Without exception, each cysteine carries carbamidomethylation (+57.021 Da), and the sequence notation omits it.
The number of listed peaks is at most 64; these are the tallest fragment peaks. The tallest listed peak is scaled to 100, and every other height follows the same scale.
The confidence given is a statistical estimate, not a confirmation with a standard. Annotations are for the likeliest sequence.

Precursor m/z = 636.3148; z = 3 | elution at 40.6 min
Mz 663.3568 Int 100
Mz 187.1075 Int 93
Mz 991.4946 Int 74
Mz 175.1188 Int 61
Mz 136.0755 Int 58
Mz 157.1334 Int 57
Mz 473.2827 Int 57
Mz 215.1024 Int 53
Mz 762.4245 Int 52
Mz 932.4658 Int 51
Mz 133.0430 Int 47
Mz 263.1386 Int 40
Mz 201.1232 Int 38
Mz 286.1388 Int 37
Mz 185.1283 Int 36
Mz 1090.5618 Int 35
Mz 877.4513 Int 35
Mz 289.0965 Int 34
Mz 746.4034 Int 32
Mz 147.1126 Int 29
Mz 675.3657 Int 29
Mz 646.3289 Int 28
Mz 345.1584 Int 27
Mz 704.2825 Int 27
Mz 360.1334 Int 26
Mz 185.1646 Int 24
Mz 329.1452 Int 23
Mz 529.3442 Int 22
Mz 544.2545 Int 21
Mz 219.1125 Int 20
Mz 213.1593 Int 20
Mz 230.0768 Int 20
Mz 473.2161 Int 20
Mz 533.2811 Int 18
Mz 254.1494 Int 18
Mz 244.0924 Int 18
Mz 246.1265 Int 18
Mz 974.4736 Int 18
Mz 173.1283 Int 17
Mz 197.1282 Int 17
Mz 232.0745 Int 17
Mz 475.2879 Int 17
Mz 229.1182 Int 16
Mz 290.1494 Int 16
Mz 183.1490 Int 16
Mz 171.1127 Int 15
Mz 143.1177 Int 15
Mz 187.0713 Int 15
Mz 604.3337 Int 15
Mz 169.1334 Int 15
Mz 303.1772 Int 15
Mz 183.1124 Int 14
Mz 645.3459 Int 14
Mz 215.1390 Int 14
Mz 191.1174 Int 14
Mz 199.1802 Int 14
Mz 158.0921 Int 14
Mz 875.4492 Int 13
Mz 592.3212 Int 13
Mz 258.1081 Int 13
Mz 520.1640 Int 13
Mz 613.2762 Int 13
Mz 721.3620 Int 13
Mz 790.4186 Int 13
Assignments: 175.12 (y1), 303.18 (y2), 473.28 (y4), 663.36 (y5), 762.42 (y6), 877.45 (y7), 991.49 (y8), 1090.56 (y9), 185.13 (b2), 345.16 (b3), 473.22 (b5), 544.25 (b6), 704.28 (b7), 158.09 (y1-NH3), 646.33 (y5-NH3), 974.47 (y8-NH3), 157.13 (a2), 289.10 (internal CAG), 329.15 (internal VND), 360.13 (internal CAGA), 133.04 (Imm-C(cam))
Ranking:
- ALCAGACIVNDVW[Trp->Kynurenin]GLQR - 0.90
Formula: C80H131N25O25S2
Monoisotopic mass: 1905.9189 Da
Cleavages seen: 13 of 16
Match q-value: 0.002
Protein: Dihydropteroate synthase (Cthe_2581, A3DIK2)
Taxon: Acetivibrio thermocellus
Measured neutral mass: 1905.923 Da
Residues whose order the peaks leave open: A1-L2, A4-G5, G14-L15

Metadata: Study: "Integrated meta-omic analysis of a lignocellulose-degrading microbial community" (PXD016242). The proteins had been digested by trypsin. Spectra from Q Exactive, fragmentation method HCD.